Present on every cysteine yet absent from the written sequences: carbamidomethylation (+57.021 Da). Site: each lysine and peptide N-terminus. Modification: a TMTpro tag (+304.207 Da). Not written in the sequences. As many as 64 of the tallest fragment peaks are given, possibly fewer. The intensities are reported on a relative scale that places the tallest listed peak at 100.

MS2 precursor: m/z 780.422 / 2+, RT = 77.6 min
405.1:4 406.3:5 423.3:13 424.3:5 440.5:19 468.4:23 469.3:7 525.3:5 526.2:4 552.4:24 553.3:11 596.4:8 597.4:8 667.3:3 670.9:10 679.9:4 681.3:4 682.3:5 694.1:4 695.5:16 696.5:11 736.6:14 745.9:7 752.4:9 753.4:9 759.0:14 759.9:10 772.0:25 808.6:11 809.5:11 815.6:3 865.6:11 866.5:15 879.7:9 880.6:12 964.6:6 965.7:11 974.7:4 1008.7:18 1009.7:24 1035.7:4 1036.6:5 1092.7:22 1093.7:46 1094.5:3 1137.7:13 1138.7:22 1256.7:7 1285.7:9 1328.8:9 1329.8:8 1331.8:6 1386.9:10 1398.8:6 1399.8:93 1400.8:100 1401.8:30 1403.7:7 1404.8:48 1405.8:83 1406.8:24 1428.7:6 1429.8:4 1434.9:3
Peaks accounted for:
y3 +FTR: 423.3
y4 +E: 552.4
y5 +E: 681.3
y6 +A: 752.4
y7 +L: 865.6
y8 +V: 964.6
y9 +A: 1035.7
y10 +G: 1092.7
b1 +Y: 468.4
b2 +G: 525.3
b3 +A: 596.4
b4 +V: 695.5
b5 +L: 808.6
b6 +A: 879.7
b7 +E: 1008.7
b8 +E: 1137.7
y3-NH3: 406.3
a1: 440.5
a9: 1256.7
y3 isotope: 424.3
b1 isotope: 469.3
y4 isotope: 553.3
Ranked matches:
  YGAVLAEEFTR (confidence 99%)
PTMs: only the fixed ones
Elemental formula: C65[13C]7H111N15[15N]2O21
Calculated mass: 1558.8316 Da
Matched intensity: 25%
Bonds covered: 8 of 10
Source protein: Acyl-[acyl-carrier-protein] dehydrogenase MbtN (DEJ46_06910, A0A5P2ARG3)
Organism: Streptomyces venezuelae
Residues whose order the peaks leave open: F9-R11

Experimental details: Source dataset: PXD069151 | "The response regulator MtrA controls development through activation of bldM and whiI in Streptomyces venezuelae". Sample from Streptomyces venezuelae. Sample conditions: strain: NRRL B-65442; material: mycelium from agar colonies; time: 5 days; mixed channels: wild type and mtrA deletion, each on MYM agar and R2YE agar; genome: NZ_CP018074.1. The sample was digested using trypsin. Peptides were fragmented with CID and the spectra were recorded on Orbitrap Eclipse. The fragment scans are low resolution (about ±0.5 m/z).